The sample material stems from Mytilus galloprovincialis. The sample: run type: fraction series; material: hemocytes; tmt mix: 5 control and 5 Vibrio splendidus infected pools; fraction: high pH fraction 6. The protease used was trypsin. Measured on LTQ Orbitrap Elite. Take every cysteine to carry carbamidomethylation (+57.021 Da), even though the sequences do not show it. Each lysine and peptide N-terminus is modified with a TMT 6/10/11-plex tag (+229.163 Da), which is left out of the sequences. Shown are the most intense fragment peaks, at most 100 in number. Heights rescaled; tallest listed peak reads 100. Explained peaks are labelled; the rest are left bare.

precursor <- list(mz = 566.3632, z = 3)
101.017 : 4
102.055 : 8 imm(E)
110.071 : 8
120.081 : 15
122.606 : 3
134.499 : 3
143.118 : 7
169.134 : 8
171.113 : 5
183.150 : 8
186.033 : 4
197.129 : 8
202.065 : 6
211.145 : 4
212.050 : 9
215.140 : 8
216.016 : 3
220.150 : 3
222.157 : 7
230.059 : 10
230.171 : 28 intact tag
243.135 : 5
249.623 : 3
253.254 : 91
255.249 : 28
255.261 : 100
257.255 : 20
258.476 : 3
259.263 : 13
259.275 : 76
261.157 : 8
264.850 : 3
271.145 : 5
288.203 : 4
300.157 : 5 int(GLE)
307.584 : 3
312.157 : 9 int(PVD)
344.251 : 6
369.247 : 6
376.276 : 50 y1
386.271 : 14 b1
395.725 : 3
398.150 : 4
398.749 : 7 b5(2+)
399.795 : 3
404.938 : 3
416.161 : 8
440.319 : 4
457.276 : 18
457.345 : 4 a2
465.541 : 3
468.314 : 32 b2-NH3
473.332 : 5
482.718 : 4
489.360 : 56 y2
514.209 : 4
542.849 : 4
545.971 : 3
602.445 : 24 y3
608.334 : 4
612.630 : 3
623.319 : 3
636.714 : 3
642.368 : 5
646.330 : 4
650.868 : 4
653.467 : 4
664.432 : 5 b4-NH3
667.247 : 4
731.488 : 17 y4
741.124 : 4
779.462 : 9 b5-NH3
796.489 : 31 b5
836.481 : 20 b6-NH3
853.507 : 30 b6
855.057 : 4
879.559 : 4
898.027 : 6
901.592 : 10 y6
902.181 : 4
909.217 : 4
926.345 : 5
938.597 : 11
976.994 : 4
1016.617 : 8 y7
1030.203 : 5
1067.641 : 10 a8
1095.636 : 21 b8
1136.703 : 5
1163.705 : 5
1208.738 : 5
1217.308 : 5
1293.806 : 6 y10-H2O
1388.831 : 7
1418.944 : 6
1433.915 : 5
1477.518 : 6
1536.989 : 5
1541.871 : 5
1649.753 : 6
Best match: RVPVDGLELLK
ID confidence: 99%
Modifications: only the fixed ones
Elemental formula: C72[13C]8H139N17[15N]2O20
Calculated mass: 1696.0653 Da
Bond coverage: 8 of 10
Protein: Glyoxylate reductase reductase hydroxypyruvate (AM593_00715, A0A3R5SME4)
Residues: 11-21
Taxon: Mytilus galloprovincialis
Residues the ladder does not order: V2-V4